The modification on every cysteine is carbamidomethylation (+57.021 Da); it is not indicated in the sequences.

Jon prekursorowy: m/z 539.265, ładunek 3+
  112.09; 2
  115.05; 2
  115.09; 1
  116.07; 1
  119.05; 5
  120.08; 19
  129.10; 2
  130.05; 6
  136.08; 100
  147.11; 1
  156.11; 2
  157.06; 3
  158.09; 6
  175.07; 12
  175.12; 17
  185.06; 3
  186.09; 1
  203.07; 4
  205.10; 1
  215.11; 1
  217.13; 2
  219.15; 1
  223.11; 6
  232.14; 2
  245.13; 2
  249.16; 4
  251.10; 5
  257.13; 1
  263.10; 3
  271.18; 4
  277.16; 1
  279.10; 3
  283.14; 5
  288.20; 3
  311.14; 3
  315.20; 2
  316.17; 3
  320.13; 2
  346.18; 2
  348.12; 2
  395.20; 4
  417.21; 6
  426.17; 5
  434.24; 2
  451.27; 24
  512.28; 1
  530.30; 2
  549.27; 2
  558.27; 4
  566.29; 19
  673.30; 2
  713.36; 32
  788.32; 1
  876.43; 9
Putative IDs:
1) TPFAIINADDYYGR	0.99
Calculated monoisotopic mass: 1614.7678 Da
Matched intensity: 52%
Cleavages seen: 9 of 13
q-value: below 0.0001
Observed mass: 1614.773 Da
Order not shown by the fragments: T1-F3, I6-A8
Fragment annotation: 136.08 [immonium Y]; 120.08 [immonium F]; 175.12 [y1+]; 417.21 [b4+]; 158.09 [y1-NH3+]; 251.10 [internal-DY-CO]; 395.20 [y3+]; 558.27 [y4+]; 279.10 [internal-DY]; 316.17 [internal-PFA]; 346.18 [b3+]; 530.30 [b5+]; 112.09 [immonium R-NH3]; 673.30 [y5+]; 232.14 [y2+]; 245.13 [internal-PF]; 217.13 [internal-PF-CO]; 186.09 [internal-NA]; 512.28 [b5-H2O+]; 215.11 [y2-NH3+]; 788.32 [y6+]
Another precursor seems to contribute: DSYFDYLR, 2+, precursor 539.75. Ions: 203.07 [b2+]; 288.20 [y2+]; 451.27 [y3+]; 566.29 [y4+]; 713.36 [y5+]; 876.43 [y6+]

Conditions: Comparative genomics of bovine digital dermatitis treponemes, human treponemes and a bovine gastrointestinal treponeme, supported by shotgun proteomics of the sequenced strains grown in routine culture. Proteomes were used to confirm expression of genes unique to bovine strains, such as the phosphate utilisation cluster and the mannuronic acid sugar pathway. Peptides were produced with trypsin as the protease. Note that the instrument was Q Exactive.